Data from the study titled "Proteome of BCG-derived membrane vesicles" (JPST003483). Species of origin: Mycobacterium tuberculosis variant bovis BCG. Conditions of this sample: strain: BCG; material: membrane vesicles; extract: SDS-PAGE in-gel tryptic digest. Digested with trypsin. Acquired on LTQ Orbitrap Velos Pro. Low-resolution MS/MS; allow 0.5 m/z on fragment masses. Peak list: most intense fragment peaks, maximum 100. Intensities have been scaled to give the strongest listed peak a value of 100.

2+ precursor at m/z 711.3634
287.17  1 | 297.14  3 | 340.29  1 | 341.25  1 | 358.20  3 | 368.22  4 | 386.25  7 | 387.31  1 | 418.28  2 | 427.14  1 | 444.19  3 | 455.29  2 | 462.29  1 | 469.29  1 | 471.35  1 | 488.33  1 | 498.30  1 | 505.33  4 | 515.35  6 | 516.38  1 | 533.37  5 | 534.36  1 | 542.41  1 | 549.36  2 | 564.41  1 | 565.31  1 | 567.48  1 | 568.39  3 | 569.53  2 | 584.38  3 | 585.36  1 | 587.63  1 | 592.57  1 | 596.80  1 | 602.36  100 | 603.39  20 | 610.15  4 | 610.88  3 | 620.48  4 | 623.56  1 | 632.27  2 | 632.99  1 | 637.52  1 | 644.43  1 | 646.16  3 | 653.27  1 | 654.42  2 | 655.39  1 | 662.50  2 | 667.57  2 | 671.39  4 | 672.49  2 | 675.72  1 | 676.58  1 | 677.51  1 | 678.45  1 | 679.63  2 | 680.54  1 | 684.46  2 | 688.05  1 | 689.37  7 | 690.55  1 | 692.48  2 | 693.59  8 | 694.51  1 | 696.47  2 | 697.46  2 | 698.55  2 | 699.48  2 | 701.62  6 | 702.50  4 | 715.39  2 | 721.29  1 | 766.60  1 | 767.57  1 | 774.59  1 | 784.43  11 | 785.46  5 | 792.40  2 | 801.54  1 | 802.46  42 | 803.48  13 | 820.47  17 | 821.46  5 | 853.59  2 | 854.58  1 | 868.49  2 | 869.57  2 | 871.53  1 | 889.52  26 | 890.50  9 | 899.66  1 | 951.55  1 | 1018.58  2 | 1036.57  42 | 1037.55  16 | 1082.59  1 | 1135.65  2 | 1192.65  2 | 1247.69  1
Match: ASAGVFSSIPSGWR (near certain, 99%)
Formula: C64H96N18O19 | Calculated mass: 1420.7099 Da | Error: +1.6 ppm | Cleavages seen: 5 of 13 | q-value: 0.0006 | Observed mass: 1420.712 Da | Residues the ladder does not order: A1-G4, S8-I9, P10-R14
Assigned peaks: {"a5": 358.20, "b5-H2O": 368.22, "b5": 386.25, "b5+i": 387.31, "b6-H2O": 515.35, "b6-H2O+i": 516.38, "b6": 533.37, "b6+i": 534.36, "y10^2": 568.39, "y5-H2O": 584.38, "y5": 602.36, "y5+i": 603.39, "b7": 620.48, "b8-H2O": 689.37, "b8-H2O+i": 690.55, "y6-NH3": 698.55, "y7-H2O": 784.43, "a9": 792.40, "y7": 802.46, "y7+i": 803.48, "b9": 820.47, "b9+i": 821.46, "y8": 889.52, "y8+i": 890.50, "y9": 1036.57, "y9+i": 1037.55}